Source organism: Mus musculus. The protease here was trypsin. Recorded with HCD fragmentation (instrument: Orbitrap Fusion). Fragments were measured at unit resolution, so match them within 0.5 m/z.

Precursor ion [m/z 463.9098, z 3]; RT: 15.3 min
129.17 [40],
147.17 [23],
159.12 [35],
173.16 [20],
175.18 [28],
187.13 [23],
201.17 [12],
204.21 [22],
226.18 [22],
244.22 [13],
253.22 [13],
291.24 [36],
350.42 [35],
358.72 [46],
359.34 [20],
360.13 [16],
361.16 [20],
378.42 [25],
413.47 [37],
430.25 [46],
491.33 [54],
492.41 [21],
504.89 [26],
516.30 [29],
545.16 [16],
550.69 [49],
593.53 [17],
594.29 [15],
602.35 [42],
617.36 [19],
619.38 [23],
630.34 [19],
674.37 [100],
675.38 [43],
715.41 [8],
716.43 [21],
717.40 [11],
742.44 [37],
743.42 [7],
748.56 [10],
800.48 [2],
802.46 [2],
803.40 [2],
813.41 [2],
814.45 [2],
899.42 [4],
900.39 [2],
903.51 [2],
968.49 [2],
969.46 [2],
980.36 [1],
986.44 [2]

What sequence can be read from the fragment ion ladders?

The precursor at m/z 463.9098 with charge 3+ has a neutral mass of 1388.708 Da.

The y series is read from the C-terminus and starts from water plus a proton (19.018):
y1 147.17: +128.15 = K/Q
y2 204.21: +57.04 = G
y3 291.24: +87.03 = S
y5 491.33: +200.09 = a gap that could be A + E, or C + P, or L/I + S, or T + V
y6 619.38: +128.05 = K/Q
y7 716.43: +97.05 = P
Gap from the last y ion to MH+: 673.28 = a gap, not read here

b series | from N-terminus | start H+ (1.007):
b ion 516.30: +515.29 = a gap, not read here
b ion 617.36: +101.06 = T
b ion 674.37: +57.01 = G
b ion 899.42: +225.05 = a gap that could be K/Q + P
b ion 986.44: +87.02 = S

Given the precursor mass, the b ion at 986.44 and the y ion at 291.24 break bonds that are 113.04 apart: L/I

Partial sequence: [515.29]TGP(K/Q)SLSG(K/Q). Mass does not tell L from I, so L stands for either.

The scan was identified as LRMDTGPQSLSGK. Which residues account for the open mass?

The gap of 515.29 is LRMD, calculated 515.253.
Calculated mass 1388.708 Da; observed 1388.708 Da.

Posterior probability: 0.99
Fragment assignments:
m/z 147.17: y1
m/z 204.21: y2
m/z 291.24: y3
m/z 491.33: y5
m/z 619.38: y6
m/z 716.43: y7
m/z 358.72: y7++
m/z 201.17: b3++
m/z 516.30: b4
m/z 617.36: b5
m/z 674.37: b6
m/z 899.42: b8
m/z 986.44: b9
m/z 550.69: b10++
m/z 129.17: y1-H2O
m/z 187.13: y2-NH3
m/z 378.42: y8-H2O++
m/z 253.22: b2-NH3
m/z 968.49: b9-H2O
m/z 492.41: y5 isotope
m/z 675.38: b6 isotope
m/z 717.40: y7 isotope
m/z 900.39: b8 isotope